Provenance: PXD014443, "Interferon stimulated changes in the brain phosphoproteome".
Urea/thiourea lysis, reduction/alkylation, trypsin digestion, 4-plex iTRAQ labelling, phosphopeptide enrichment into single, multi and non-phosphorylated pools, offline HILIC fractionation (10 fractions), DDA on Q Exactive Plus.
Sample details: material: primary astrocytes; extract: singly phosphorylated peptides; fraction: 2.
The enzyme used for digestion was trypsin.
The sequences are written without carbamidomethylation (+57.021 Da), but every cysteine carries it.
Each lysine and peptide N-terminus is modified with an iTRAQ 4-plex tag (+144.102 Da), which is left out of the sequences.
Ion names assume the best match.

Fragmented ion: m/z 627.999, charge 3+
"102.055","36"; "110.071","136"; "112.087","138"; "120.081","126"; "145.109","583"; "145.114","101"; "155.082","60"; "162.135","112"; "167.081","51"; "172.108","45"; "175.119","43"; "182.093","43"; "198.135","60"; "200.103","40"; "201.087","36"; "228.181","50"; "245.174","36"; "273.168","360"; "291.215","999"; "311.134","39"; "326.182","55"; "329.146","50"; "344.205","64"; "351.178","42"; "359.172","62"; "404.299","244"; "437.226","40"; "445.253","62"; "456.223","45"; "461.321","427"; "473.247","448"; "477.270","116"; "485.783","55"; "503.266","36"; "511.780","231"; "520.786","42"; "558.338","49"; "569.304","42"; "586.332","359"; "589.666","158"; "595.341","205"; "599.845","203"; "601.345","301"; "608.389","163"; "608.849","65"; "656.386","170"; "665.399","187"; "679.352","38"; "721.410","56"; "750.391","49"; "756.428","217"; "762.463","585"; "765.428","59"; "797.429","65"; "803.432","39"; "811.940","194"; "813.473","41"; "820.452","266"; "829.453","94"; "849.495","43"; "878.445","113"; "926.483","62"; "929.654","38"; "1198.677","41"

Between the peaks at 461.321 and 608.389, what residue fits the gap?
Observed difference: 147.068. Matching residue: phenylalanine (F). Residue mass: 147.068.

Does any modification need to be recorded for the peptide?
Yes, record phosphorylation on S8.

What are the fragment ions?
291.215 -> y1, 404.299 -> y2, 461.321 -> y3, 608.389 -> y4, 762.463 -> y6, 273.168 -> b1, 344.205 -> b2, 473.247 -> b3, 586.332 -> b4, 797.429 -> b6, 477.270 -> b7(2+), 1198.677 -> y10-H3PO4, 599.845 -> y10-H3PO4(2+), 656.386 -> y11-H3PO4(2+), 756.428 -> y13-H3PO4(2+), 456.223 -> b3-NH3, 569.304 -> b4-NH3, 511.780 -> b8-H3PO4(2+), 245.174 -> a1, 445.253 -> a3, 558.338 -> a4, 595.341 -> precursor-H3PO4(3+), 155.082 -> internal-PG, 201.087 -> internal-AE, 359.172 -> internal-PGFG, 102.055 -> immonium E, 112.087 -> immonium R-NH3, 120.081 -> immonium F, 145.109 -> intact tag

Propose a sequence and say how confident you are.
QAELPNRS[Phospho]PGFGIK
ID confidence: firm, 99%

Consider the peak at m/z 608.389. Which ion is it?
The identity of the m/z 608.389 peak is y4: the last 4 residues (FGIK), charge 1+.

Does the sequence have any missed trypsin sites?
1 in total, after R7.